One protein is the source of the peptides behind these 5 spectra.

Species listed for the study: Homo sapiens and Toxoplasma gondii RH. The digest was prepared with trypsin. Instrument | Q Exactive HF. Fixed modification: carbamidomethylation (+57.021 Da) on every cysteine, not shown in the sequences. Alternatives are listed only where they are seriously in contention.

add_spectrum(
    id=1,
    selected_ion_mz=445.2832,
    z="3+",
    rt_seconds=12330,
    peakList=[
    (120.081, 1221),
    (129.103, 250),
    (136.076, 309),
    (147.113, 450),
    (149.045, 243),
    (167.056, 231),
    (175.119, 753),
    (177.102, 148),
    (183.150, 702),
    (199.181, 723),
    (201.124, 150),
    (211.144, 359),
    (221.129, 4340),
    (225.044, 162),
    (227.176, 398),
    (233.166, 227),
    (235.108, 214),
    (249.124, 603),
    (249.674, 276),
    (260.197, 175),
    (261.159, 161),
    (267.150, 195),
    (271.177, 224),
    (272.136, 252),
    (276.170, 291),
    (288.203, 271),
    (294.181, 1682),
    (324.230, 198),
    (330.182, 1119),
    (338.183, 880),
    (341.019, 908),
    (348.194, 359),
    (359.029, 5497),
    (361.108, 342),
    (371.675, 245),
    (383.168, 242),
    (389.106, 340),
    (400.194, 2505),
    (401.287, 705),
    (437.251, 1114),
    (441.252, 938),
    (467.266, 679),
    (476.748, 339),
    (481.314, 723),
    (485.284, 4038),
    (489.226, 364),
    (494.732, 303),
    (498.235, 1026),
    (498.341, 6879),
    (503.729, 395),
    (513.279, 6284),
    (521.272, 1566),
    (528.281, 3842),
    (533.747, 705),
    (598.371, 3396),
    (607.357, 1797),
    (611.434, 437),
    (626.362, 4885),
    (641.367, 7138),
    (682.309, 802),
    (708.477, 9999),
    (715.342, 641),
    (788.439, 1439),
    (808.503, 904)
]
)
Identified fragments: 175.119 -> y1, 249.674 -> y4++, 271.177 -> y2-NH3, 272.136 -> b2, 288.203 -> y2, 324.230 -> internal-LLP, 383.168 -> b3-NH3, 400.194 -> b3, 401.287 -> y3, 481.314 -> y4-NH3, 485.284 -> a4, 498.341 -> y4, 513.279 -> b4, 598.371 -> a5, 626.362 -> b5, 708.477 -> y6
Peptide candidates:
* RDQLLPLPILR [99%]
Further peaks fit a co-eluting peptide: TFLSFFK, 2+, precursor 445.25. Ions: 147.113 -> y1, 249.124 -> b2, 294.181 -> y2, 441.252 -> y3, 528.281 -> y4, 641.367 -> y5, 788.439 -> y6

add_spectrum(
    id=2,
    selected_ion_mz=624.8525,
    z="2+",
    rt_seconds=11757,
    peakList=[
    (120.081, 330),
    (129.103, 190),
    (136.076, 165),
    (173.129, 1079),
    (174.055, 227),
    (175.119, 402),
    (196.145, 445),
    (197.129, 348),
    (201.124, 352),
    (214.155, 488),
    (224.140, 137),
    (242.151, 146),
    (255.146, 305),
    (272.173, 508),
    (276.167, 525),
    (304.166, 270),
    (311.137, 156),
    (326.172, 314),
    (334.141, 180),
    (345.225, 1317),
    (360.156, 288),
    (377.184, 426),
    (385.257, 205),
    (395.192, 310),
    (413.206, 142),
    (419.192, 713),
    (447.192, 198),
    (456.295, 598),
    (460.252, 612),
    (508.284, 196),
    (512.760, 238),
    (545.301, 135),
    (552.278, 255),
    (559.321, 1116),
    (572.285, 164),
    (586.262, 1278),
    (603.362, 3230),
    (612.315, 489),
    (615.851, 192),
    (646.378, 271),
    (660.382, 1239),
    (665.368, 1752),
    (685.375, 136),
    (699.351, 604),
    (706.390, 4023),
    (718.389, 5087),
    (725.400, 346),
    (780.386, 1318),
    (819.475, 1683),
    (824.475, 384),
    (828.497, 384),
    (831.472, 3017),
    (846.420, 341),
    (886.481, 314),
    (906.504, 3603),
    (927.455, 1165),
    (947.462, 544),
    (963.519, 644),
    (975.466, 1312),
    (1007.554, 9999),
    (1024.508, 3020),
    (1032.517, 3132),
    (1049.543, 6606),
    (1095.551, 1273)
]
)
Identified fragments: 120.081 -> Imm-F, 175.119 -> y1, 214.155 -> a2, 224.140 -> b2-H2O, 242.151 -> b2, 326.172 -> b3-NH3, 345.225 -> y3, 413.206 -> b4-NH3, 460.252 -> y4, 559.321 -> y5, 615.851 -> precursor-H2O++, 706.390 -> y6, 819.475 -> y7, 906.504 -> y8, 1007.554 -> y9
Peptide candidates:
* QITSLFVDLGR [99%]

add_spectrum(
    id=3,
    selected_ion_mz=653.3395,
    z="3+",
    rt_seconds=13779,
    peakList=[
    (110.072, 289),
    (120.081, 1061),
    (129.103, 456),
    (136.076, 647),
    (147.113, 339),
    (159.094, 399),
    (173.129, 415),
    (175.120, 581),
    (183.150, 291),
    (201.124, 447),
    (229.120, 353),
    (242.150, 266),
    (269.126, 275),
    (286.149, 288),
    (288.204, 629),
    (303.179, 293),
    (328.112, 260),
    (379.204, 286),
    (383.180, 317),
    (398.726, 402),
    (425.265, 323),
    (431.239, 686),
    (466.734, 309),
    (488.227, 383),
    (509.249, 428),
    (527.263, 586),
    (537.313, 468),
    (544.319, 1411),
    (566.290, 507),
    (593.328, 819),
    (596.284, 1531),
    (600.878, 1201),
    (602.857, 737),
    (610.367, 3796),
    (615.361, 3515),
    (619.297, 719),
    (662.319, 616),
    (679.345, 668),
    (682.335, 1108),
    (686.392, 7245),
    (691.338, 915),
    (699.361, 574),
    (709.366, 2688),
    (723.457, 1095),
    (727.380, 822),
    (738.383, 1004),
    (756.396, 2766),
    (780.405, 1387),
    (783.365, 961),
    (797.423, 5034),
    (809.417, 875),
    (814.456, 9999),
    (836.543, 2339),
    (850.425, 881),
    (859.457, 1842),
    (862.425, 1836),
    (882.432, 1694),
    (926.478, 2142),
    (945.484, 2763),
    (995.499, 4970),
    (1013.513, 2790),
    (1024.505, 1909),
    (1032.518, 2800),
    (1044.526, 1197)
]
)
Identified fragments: 110.072 -> Imm-H, 120.081 -> Imm-F, 173.129 -> internal-SI-CO, 175.120 -> y1, 201.124 -> internal-SI, 242.150 -> internal-LQ, 286.149 -> y2-NH3, 303.179 -> y2, 431.239 -> y3, 509.249 -> b4-H2O, 527.263 -> b4, 544.319 -> y4, 596.284 -> b5-H2O, 615.361 -> y5, 686.392 -> y6, 709.366 -> b6-H2O, 727.380 -> b6, 780.405 -> b7-H2O, 797.423 -> y7-NH3, 814.456 -> y7, 926.478 -> b8, 945.484 -> y8, 995.499 -> b9-H2O, 1013.513 -> b9, 1032.518 -> y9
Peptide candidates:
* EFLHSIAQSMQAALQQR [99%]

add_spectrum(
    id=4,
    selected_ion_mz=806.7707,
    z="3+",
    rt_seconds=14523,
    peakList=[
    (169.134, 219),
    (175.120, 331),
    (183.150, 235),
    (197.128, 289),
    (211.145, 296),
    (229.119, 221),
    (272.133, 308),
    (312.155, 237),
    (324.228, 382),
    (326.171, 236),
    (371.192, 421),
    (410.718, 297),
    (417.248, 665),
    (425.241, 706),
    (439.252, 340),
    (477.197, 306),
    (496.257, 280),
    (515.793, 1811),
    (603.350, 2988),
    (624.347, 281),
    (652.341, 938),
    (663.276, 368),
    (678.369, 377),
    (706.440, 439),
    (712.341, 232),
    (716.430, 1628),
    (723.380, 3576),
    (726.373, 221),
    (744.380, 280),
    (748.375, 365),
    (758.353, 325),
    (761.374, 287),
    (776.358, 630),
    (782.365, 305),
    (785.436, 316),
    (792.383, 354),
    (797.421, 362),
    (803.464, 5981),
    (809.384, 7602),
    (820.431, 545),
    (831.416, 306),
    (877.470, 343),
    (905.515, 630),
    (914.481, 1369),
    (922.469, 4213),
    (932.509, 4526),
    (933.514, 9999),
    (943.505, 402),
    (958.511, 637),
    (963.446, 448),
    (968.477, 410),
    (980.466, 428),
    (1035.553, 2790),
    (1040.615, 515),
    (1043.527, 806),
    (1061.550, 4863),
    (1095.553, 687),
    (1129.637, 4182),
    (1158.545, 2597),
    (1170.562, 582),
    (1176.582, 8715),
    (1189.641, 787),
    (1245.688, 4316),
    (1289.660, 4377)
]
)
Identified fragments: 169.134 -> internal-PV-CO, 175.120 -> y1, 183.150 -> internal-PL-CO, 197.128 -> internal-PV, 211.145 -> internal-PL, 229.119 -> internal-LD, 410.718 -> b9++, 417.248 -> y3, 425.241 -> internal-PVLD, 515.793 -> b11++, 603.350 -> y5, 624.347 -> a7, 652.341 -> b7, 716.430 -> y6, 723.380 -> b8, 803.464 -> y7, 820.431 -> b9, 914.481 -> y8-H2O, 932.509 -> y8, 933.514 -> b10, 943.505 -> y17-H2O++, 1035.553 -> y19-H2O++, 1043.527 -> y9-H2O, 1061.550 -> y9, 1129.637 -> b12, 1176.582 -> y10, 1289.660 -> y11
Peptide candidates:
* GATTALHAPLPVLDEESLSVLER [99%]

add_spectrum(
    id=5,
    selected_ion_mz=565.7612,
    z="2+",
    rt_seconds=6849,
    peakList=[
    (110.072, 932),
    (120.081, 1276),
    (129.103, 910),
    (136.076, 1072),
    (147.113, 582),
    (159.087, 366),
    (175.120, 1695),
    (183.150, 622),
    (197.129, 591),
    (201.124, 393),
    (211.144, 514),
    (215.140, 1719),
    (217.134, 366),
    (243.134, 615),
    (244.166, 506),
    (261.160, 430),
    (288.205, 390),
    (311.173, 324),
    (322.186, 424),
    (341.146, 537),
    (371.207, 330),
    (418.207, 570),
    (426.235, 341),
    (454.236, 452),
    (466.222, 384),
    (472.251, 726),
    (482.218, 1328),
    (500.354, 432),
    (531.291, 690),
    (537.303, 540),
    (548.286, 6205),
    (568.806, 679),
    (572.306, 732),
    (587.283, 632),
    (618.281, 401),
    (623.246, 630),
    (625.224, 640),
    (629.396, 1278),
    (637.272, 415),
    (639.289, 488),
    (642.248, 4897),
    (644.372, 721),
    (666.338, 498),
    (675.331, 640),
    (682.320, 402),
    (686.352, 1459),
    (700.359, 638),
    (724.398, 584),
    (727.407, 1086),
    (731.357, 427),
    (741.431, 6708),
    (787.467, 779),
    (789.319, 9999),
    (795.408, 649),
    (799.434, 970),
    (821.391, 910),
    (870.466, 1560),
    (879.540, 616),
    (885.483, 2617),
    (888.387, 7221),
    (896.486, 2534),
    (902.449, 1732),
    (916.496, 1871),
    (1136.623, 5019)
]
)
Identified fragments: 120.081 -> Imm-F, 175.120 -> y1, 215.140 -> a2, 243.134 -> b2, 322.186 -> y2, 482.218 -> y3, 625.224 -> y4-NH3, 642.248 -> y4, 789.319 -> y5, 888.387 -> y6
Peptide candidates:
* EIVFCCFR [99%]

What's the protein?
Uncharacterized protein (BN1205_052350, B9QH98, Toxoplasma gondii).

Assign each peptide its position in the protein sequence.
GATTALHAPLPVLDEESLSVLER (8-30), RDQLLPLPILR (537-547), EFLHSIAQSMQAALQQR (616-632), QITSLFVDLGR (1117-1127), EIVFCCFR (1341-1348).

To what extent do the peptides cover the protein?
70 of the 1410 residues, or 5%.